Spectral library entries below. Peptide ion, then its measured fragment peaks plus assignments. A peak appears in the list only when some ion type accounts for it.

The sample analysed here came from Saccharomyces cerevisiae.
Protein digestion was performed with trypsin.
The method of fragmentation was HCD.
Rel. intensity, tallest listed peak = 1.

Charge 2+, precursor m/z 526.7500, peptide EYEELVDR
102.055 / 0.69 a1+
112.087 / 0.03 imm. R-NH3
136.076 / 0.73 imm. Y
157.110 / 0.03 y1-H2O+
158.093 / 0.06 y1-NH3+
175.120 / 0.69 y1+
215.140 / 0.04 EL-CO internal
225.126 / 0.03 EL-H2O internal
231.098 / 0.04 EE-CO internal
241.082 / 0.23 EE-H2O internal
243.135 / 0.04 EL internal
259.094 / 0.27 EE internal
265.120 / 0.94 a2+
273.121 / 0.12 y2-NH3+
275.104 / 0.30 b2-H2O+
290.147 / 0.45 y2+
293.115 / 0.14 b2+
372.186 / 0.08 y3-NH3+
389.216 / 0.73 y3+
404.147 / 0.18 b3-H2O+
453.227 / 0.03 y7-H2O++
502.300 / 0.77 y4+
533.190 / 0.06 b4-H2O+
613.333 / 0.20 y5-H2O+
631.344 / 0.78 y5+
742.378 / 0.27 y6-H2O+
760.386 / 1.00 y6+
923.453 / 0.09 y7+
Assignment confidence: high, 99%

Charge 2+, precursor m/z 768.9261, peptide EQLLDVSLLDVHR
102.055 / 0.17 a1+
110.072 / 0.21 imm. H
175.120 / 0.36 y1+
199.182 / 0.24 LL-CO internal
227.176 / 0.09 LL internal
229.120 / 0.11 LD internal
240.099 / 0.50 b2-H2O+
241.083 / 0.09 b2-NH3+
258.110 / 0.72 b2+
312.180 / 0.10 y2+
342.205 / 0.13 LLD internal
353.184 / 0.49 b3-H2O+
371.194 / 0.30 b3+
411.248 / 0.28 y3+
466.272 / 0.10 b4-H2O+
526.276 / 0.18 y4+
581.298 / 0.11 b5-H2O+
639.361 / 0.24 y5+
752.448 / 0.22 y6+
839.477 / 0.83 y7+
938.550 / 0.49 y8+
1053.574 / 1.00 y9+
1166.656 / 0.62 y10+
1279.738 / 0.35 y11+
Assignment confidence: high, 99%

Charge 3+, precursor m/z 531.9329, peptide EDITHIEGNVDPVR
102.055 / 0.31 a1+
110.072 / 0.20 imm. H
169.134 / 0.06 PV-CO internal
175.120 / 0.27 y1+
186.125 / 0.13 y3++
197.130 / 0.05 PV internal
217.083 / 0.06 a2+
227.068 / 0.08 b2-H2O+
239.115 / 0.10 TH internal
245.077 / 0.06 b2+
274.189 / 0.06 y2+
312.157 / 0.08 VDP internal
352.200 / 0.06 ITH internal
371.242 / 1.00 y3+
486.267 / 0.30 y4+
568.294 / 0.06 y10++
578.255 / 0.20 b5-H2O+
585.336 / 0.06 y5+
691.344 / 0.15 b6-H2O+
756.406 / 0.08 y7+
820.390 / 0.14 b7-H2O+
877.414 / 0.11 b8-H2O+
885.445 / 0.05 y8+
991.456 / 0.15 b9-H2O+
998.531 / 0.06 y9+
Assignment confidence: fairly high, 90%

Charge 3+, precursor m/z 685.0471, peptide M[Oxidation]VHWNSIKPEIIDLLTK
110.072 / 0.17 imm. H
129.103 / 1.00 y1-H2O+
130.086 / 0.11 y1-NH3+
147.114 / 0.18 y1+
219.116 / 0.15 a2+
230.152 / 0.06 y2-H2O+
248.162 / 0.22 y2+
320.175 / 0.08 b3-CH4SO+
340.189 / 0.11 PEI internal
342.204 / 0.07 IID internal
361.246 / 0.06 y3+
384.169 / 0.12 b3+
453.274 / 0.05 PEII internal
474.331 / 0.09 y4+
521.318 / 0.18 y9++
568.297 / 0.12 PEIID internal
570.253 / 0.07 b4+
585.363 / 0.06 y10++
589.359 / 0.08 y5+
603.013 / 0.06 y15+++
620.295 / 0.11 b5-CH4SO+
681.386 / 0.06 PEIIDL internal
702.444 / 0.11 y6+
753.313 / 0.10 b6-H2O+
771.325 / 0.18 b6+
790.404 / 0.12 b13++
815.536 / 0.18 y7+
820.411 / 0.05 b7-CH4SO+
835.482 / 0.07 y14++
856.415 / 0.05 a7+
866.405 / 0.15 b7-H2O+
884.409 / 0.13 b7+
904.020 / 0.05 y15++
904.515 / 0.07 y15++ isotope
944.568 / 0.10 y8+
1041.623 / 0.43 y9+
Assignment confidence: high, 99%